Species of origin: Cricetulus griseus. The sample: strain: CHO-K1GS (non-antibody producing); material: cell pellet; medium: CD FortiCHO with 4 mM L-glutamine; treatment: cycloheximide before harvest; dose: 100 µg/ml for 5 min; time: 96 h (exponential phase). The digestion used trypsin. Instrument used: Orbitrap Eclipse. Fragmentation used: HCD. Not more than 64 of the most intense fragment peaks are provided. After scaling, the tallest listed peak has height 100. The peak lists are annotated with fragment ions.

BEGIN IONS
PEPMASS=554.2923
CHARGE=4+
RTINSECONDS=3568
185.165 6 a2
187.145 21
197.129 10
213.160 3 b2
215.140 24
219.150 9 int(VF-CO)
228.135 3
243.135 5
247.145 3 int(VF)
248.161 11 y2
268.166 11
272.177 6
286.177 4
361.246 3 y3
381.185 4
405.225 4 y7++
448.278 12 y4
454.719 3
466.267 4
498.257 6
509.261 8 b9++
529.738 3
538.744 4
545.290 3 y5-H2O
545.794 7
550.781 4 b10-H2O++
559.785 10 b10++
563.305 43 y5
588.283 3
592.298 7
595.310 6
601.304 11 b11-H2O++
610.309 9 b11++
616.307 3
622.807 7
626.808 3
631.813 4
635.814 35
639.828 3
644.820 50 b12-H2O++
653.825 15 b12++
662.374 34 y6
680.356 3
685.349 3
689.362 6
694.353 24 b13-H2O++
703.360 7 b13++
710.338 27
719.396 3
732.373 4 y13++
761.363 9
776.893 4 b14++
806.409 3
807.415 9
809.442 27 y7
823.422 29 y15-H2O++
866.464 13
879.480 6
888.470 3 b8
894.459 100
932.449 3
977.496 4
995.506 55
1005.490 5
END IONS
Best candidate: LVSNHSLHETTSVFVDSLTK
Estimated confidence: confident, 99%
Elemental formula: C97H156N26O33
Calculated mass: 2213.1328 Da
Precursor mass error: +3.3 ppm
Bonds covered: 13 of 19
Probably co-isolated: ITALDEFATK, 2+, precursor 554.80. Ions: 215.140: b2, 286.177: b3, 466.267: y4, 595.310: y5, 710.338: y6, 894.459: y8, 995.506: y9